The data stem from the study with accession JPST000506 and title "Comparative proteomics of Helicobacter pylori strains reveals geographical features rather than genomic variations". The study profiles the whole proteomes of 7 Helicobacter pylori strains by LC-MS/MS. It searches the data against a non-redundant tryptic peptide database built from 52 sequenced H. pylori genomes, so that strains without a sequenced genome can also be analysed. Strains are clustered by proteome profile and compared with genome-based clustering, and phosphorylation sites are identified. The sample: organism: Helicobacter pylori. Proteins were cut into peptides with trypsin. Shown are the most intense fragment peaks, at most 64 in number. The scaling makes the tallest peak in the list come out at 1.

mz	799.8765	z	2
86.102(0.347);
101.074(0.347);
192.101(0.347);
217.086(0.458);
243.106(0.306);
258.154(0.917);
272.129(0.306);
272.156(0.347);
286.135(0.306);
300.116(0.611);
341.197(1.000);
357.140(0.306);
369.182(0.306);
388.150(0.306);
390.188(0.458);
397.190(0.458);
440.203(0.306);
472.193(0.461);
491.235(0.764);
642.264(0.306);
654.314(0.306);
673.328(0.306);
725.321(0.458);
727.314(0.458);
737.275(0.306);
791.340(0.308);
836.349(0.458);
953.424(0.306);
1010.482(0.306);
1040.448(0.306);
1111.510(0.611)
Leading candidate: AVTSETGVEAYTDQK
ID confidence: near certain
Other possibilities: none close
Mods: none
Formula: C67H107N17O28
Theoretical neutral mass: 1597.7471 Da
Mass error: -5.4 ppm
Intensity explained: 42%
Bond coverage: 8 of 14
Protein: Flagellin A (flaA, P0A0S1)
Location: 280-294
Organism: Helicobacter pylori
Precursor neutral mass: 1597.738 Da
Peptide ends: one end was not made by the enzyme
Peak assignments: 258.154 y2-NH3; 272.156 b3; 286.135 int GVE; 390.188 y3; 491.235 y4; 654.314 y5; 725.321 y6; 791.340 p-NH3++; 836.349 y7-H2O; 953.424 y8; 1010.482 y9; 1111.510 y10